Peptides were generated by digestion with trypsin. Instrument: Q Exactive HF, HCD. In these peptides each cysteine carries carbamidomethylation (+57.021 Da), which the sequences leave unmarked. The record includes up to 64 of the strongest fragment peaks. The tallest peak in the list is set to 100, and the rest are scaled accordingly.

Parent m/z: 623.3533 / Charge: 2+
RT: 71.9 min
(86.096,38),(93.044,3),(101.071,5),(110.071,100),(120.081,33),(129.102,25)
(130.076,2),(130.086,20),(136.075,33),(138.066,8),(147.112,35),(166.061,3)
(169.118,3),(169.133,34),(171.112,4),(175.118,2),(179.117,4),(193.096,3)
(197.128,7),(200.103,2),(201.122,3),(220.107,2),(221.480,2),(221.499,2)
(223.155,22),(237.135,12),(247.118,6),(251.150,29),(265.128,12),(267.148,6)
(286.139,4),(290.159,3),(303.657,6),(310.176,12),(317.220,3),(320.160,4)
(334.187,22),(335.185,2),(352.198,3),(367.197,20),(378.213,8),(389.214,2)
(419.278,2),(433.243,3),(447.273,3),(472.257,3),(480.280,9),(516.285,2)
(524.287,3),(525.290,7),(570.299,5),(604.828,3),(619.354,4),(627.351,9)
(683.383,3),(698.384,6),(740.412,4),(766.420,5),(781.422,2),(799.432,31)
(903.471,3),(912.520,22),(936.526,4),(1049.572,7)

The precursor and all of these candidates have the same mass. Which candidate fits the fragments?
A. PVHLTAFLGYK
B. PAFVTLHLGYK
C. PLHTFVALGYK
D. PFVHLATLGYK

A
The matched b and y ions number 16 for A, 7 for B, 6 for C and 6 for D.

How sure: confident
Fragment matches: y1 (147.112); y2 (310.176); y3 (367.197); y4 (480.280); y5 (627.351); y6 (698.384); y7 (799.432); y8 (912.520); y9 (1049.572); y9^2 (525.290); b2 (197.128); b3 (334.187); b4 (447.273); b6 (619.354); b7 (766.420); b9 (936.526); y1-H2O (129.102); y1-NH3 (130.086); y7-H2O (781.422); y9-H2O^2 (516.285); b2-H2O (179.117); a2 (169.133); a4 (419.278); internal LG (171.112); internal HL-CO (223.155); internal VH (237.135); internal HL (251.150); internal TAF (320.160); internal HLT (352.198); internal LTAF (433.243); imm L/I (86.096); imm H (110.071); imm F (120.081); imm Y (136.075)